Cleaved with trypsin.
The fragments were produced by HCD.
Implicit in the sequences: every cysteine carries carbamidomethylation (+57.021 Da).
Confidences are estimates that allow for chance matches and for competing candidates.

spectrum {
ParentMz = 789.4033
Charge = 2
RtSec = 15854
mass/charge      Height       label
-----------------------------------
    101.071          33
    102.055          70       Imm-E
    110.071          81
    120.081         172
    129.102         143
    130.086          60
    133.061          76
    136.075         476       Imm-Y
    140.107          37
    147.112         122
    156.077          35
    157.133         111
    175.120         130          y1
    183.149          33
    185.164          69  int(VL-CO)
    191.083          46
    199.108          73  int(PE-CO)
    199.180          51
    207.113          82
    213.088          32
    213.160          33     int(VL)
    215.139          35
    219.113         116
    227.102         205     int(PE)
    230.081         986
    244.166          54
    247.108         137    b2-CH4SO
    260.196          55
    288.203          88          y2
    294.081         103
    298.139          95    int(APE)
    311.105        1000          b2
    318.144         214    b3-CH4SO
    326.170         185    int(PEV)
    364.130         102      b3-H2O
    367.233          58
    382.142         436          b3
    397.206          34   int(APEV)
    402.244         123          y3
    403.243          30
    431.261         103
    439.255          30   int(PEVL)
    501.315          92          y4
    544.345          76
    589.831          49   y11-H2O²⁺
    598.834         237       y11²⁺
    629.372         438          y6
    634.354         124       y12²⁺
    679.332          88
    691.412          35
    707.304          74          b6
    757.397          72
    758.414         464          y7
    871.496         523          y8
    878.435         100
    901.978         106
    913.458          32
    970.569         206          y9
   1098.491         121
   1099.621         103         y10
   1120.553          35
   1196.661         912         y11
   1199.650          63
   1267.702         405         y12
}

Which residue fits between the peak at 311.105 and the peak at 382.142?
Here the gap is 71.037, a match for alanine (A) with its residue mass of 71.037.

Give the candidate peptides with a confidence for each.
YM(ox)APEVLEGAVNLR
Match confidence: 99%